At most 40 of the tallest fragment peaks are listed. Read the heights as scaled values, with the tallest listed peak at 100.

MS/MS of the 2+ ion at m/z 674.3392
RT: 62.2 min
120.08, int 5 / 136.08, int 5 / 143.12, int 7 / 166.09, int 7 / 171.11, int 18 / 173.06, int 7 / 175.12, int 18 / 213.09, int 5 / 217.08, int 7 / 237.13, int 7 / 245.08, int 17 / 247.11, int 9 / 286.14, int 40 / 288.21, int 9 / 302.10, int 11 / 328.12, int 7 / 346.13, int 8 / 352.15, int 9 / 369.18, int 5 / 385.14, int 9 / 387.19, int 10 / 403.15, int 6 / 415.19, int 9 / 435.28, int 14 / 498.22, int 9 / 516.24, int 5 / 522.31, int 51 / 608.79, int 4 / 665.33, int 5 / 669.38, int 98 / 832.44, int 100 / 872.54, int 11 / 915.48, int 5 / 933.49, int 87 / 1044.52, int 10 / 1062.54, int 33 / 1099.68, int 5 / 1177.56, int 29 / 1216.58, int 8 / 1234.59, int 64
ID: LGDETYFSFLR (99%)
Calculated monoisotopic mass: 1346.6507 Da
Intensity explained: 91%
Bond coverage: 10 of 10
Source protein: Aminopeptidase O (AOPEP, Q8N6M6)
Location: 600-610
Taxon: Homo sapiens
Observed mass: 1346.664 Da
Order taken from the database: none
Ion assignments:
120.08, int 5 = F immonium / 136.08, int 5 = Y immonium / 143.12, int 7 = a2 / 166.09, int 7 = unassigned / 171.11, int 18 = b2 / 173.06, int 7 = internal GD / 175.12, int 18 = y1 / 213.09, int 5 = unassigned / 217.08, int 7 = internal DE-CO / 237.13, int 7 = unassigned / 245.08, int 17 = internal DE / 247.11, int 9 = unassigned / 286.14, int 40 = b3 / 288.21, int 9 = y2 / 302.10, int 11 = internal GDE / 328.12, int 7 = internal DET-H2O / 346.13, int 8 = internal DET / 352.15, int 9 = unassigned / 369.18, int 5 = unassigned / 385.14, int 9 = unassigned / 387.19, int 10 = a4 / 403.15, int 6 = internal GDET / 415.19, int 9 = b4 / 435.28, int 14 = y3 / 498.22, int 9 = b5-H2O / 516.24, int 5 = b5 / 522.31, int 51 = y4 / 608.79, int 4 = y10-H2O^2 / 665.33, int 5 = precursor-H2O^2 / 669.38, int 98 = y5 / 832.44, int 100 = y6 / 872.54, int 11 = unassigned / 915.48, int 5 = y7-H2O / 933.49, int 87 = y7 / 1044.52, int 10 = y8-H2O / 1062.54, int 33 = y8 / 1099.68, int 5 = unassigned / 1177.56, int 29 = y9 / 1216.58, int 8 = y10-H2O / 1234.59, int 64 = y10

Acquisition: This sample is of Homo sapiens origin. Protein digestion was performed with trypsin. MS/MS fragmentation: HCD.